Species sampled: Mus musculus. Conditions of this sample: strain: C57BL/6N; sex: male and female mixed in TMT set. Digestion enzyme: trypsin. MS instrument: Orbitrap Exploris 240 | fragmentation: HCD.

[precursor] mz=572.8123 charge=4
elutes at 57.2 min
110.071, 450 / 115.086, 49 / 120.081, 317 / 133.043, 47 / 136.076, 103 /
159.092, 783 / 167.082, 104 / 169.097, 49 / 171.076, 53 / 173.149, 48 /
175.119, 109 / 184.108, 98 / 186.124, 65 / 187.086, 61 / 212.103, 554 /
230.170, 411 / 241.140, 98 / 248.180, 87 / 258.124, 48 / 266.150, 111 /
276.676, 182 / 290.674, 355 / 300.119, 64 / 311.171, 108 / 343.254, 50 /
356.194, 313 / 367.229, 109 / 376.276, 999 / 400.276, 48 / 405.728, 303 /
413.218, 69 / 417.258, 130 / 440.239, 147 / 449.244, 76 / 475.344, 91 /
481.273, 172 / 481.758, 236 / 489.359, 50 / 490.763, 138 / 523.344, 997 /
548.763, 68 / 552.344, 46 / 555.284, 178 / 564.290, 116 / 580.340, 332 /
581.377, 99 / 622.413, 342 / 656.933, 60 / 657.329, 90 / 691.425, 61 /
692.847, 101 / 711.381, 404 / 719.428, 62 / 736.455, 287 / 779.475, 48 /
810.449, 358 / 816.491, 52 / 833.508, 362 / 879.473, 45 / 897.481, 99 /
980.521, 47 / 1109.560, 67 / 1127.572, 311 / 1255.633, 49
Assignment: [TMT6plex]-HNVMVSTEWAAPNVFK[TMT6plex]
Conf.: very high, 99%
Calculated monoisotopic mass: 2287.2189 Da
Share of listed intensity explained: 83%
Residues the ladder does not order: T7-E8
Matched peaks: [(376.28, "y1+"), (523.34, "y2+"), (159.09, "imm. W"), (212.10, "internal PN"), (110.07, "imm. H"), (230.17, "whole tag"), (711.38, "b4+"), (833.51, "y5+"), (810.45, "b5+"), (290.67, "b3++"), (622.41, "y3+"), (580.34, "b3+"), (120.08, "imm. F"), (356.19, "b4++"), (1127.57, "b8+"), (405.73, "b5++"), (736.46, "y4+"), (555.28, "b8-H2O++"), (481.27, "b2+"), (440.24, "b6-H2O++"), (490.76, "b7-H2O++"), (417.26, "y5++"), (564.29, "b8++"), (367.23, "b1+"), (311.17, "internal PNV"), (692.85, "b10++"), (897.48, "b6+"), (184.11, "internal PN-CO"), (241.14, "b2++"), (657.33, "b9++"), (449.24, "b6++"), (1109.56, "b8-H2O+"), (719.43, "y4-NH3+"), (169.10, "internal AP"), (258.12, "internal WA"), (980.52, "b7-H2O+"), (552.34, "a3+"), (879.47, "b6-H2O+")]